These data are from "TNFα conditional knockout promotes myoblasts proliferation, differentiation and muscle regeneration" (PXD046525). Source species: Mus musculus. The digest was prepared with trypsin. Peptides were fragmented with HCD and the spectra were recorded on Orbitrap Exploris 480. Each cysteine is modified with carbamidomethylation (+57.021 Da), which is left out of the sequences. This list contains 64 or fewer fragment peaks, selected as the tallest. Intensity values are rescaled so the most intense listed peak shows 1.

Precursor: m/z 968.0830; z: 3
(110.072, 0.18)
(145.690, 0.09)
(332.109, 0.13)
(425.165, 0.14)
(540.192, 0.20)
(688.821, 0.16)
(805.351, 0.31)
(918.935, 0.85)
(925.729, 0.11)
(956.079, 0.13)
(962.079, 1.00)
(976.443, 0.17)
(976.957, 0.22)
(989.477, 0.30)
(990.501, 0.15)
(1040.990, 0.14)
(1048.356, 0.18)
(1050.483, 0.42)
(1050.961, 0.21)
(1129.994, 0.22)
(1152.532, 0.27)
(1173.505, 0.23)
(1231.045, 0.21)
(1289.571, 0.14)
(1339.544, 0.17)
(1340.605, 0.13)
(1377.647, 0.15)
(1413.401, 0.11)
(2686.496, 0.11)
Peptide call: QPTDDSCFDPYTVSHYAIGEEWER, strong
PTMs: only the fixed ones; Backbone bonds with an ion: 10 of 23; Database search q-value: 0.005; Protein match: Fibronectin (Fn1, P11276); Protein's organism: Mus musculus; Peptide ends: one end was not made by the enzyme
Assignments: 110.072 = imm. H, 332.109 = int TDD, 425.165 = b4-NH3, 540.192 = b5-NH3, 688.821 = y11++, 805.351 = y6, 918.935 = y15++, 962.079 = precursor-H2O+++, 976.443 = y16++, 989.477 = y8, 1040.990 = y17-H2O++, 1048.356 = b9-H2O, 1129.994 = y18++, 1152.532 = y9, 1173.505 = y19++, 1231.045 = y20++, 1289.571 = y10